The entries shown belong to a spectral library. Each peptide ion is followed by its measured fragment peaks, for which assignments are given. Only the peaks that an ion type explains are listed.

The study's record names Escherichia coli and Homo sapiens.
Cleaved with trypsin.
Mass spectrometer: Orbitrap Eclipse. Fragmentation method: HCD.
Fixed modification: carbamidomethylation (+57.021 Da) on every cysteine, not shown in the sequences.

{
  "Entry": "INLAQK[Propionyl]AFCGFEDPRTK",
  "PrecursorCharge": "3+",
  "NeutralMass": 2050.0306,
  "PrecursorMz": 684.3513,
  "peak_list": [[120.081,250,"imm(F)"],[129.102,255,"y1-18"],[130.086,73,"y1-17"],[147.113,180,"y1"],[200.139,95,"a2"],[211.108,86,"b2-17"],[228.134,476,"b2"],[341.219,119,"b3"],[384.225,119,"int AQK[Propionyl]"],[501.315,999,"y4"],[664.309,78,"y11^2+"],[756.370,136,"y12^2+"],[811.891,108,"y13-17^2+"],[855.918,206,"y14^2+"],[912.459,137,"y15^2+"],[949.474,204,"y8"],[969.481,112,"y16^2+"],[1109.504,153,"y9"],[1256.572,133,"y10"],[1327.609,152,"y11"]]
}
Est. probability: 0.90

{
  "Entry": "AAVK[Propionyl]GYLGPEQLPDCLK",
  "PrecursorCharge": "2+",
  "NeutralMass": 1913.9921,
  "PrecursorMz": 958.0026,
  "peak_list": [[129.102,136,"y1-18"],[136.075,71,"imm(Y)"],[147.113,54,"y1"],[211.144,39,"int LP"],[227.103,56,"int PE"],[242.150,206,"b3"],[284.124,41,"int GPE"],[284.197,115,"int VK[Propionyl]"],[341.218,78,"int VK[Propionyl]G"],[355.162,83,"int PEQ"],[355.234,45,"int AVK[Propionyl]"],[373.118,133,"int PDC"],[405.213,273,"int K[Propionyl]GY"],[412.183,43,"int GPEQ"],[420.228,140,"y3"],[426.271,93,"b4"],[468.246,42,"int PEQL"],[483.293,124,"b5"],[486.202,91,"int LPDC"],[504.280,62,"int VK[Propionyl]GY"],[535.254,40,"y4"],[618.361,53,"a6"],[632.308,999,"y5"],[646.357,112,"b6"],[745.392,146,"y6"],[759.440,53,"b7"],[856.425,60,"y7-17"],[873.451,48,"y7"],[1099.543,331,"y9"],[1156.566,694,"y10"],[1269.650,292,"y11"],[1432.713,93,"y12"],[1433.719,117,"y12 isotope"],[1489.735,325,"y13"]]
}
Est. probability: 0.90